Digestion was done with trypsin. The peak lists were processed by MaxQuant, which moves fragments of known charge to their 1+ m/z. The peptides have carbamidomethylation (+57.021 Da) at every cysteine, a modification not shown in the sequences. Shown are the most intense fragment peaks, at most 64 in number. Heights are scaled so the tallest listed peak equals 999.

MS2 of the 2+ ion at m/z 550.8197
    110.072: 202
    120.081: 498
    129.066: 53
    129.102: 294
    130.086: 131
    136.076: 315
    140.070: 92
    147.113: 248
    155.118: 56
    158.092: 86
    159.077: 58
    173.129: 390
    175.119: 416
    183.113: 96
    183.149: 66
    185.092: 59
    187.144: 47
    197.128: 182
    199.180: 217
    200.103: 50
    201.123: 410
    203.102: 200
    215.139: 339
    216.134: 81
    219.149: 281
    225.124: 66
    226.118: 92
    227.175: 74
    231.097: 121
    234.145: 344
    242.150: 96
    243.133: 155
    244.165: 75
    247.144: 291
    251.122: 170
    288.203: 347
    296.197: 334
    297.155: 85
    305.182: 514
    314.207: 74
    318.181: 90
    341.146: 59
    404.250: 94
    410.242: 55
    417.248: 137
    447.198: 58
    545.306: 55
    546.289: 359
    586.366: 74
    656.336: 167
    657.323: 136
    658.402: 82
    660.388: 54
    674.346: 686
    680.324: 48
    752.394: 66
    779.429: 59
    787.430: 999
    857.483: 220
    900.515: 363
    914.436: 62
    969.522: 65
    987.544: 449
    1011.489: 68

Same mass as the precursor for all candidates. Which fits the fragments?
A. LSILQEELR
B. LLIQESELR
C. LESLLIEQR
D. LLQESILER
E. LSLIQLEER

Chosen: A (LSILQEELR).

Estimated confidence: high
Ion assignments: 175.119 = y1; 288.203 = y2; 417.248 = y3; 546.289 = y4; 674.346 = y5; 787.430 = y6; 900.515 = y7; 987.544 = y8; 201.123 = b2; 314.207 = b3; 158.092 = y1-NH3; 656.336 = y5-H2O; 657.323 = y5-NH3; 183.113 = b2-H2O; 296.197 = b3-H2O; 173.129 = a2; 199.180 = internal IL-CO; 215.139 = internal EL-CO; 225.124 = internal EL-H2O; 227.175 = internal IL; 242.150 = internal LQ; 243.133 = internal EL